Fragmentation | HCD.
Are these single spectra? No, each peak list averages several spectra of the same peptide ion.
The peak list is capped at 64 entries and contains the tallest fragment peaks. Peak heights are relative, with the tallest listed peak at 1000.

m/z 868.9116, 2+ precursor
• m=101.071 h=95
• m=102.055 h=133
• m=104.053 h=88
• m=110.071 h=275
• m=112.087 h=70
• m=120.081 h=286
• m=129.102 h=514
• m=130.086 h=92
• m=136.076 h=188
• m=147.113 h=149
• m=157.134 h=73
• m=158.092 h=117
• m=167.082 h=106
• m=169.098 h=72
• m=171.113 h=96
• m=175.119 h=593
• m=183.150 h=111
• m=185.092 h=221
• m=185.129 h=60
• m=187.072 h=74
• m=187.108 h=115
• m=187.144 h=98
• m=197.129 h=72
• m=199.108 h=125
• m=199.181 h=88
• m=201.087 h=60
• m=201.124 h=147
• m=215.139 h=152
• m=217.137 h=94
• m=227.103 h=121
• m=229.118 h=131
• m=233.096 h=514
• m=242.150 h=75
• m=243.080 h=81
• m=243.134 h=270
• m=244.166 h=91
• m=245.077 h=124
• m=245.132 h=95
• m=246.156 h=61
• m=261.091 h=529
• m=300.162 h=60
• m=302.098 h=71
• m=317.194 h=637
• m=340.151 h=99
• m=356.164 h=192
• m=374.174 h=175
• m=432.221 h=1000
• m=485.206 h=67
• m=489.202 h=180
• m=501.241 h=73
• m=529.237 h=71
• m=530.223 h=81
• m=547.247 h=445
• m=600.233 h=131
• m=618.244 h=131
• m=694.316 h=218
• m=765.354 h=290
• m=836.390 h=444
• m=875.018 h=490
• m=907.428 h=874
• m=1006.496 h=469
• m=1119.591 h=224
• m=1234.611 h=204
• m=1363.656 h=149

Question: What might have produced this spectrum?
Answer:
- EMLEDLVAAAFN[Deamidated]DAAR	99%

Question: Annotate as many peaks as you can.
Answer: y4 = 432.22, y9 = 907.43, y3 = 317.19, y1 = 175.12, b2 = 261.09, a2 = 233.10, y10 = 1006.50, y5 = 547.25, y8 = 836.39, y7 = 765.35, imm(F) = 120.08, internal LE = 243.13, y6 = 694.32, y12 = 1234.61, b3-18 = 356.16, internal MLED = 489.20, b3 = 374.17, internal LE-28 = 215.14, y13 = 1363.66, internal DL-28 = 201.12, a1 = 102.06, b5-18 = 600.23, internal DL = 229.12, b5 = 618.24, internal ED = 245.08, y1-17 = 158.09, internal VA = 171.11, internal ML = 245.13, internal ML-28 = 217.14, imm(M) = 104.05, y5-17 = 530.22, b2-18 = 243.08, internal VAA = 242.15, internal DA = 187.07, y5-18 = 529.24, internal N[Deamidated]DA = 302.10, imm(R-17) = 112.09, b4-18 = 485.21, y2 = 246.16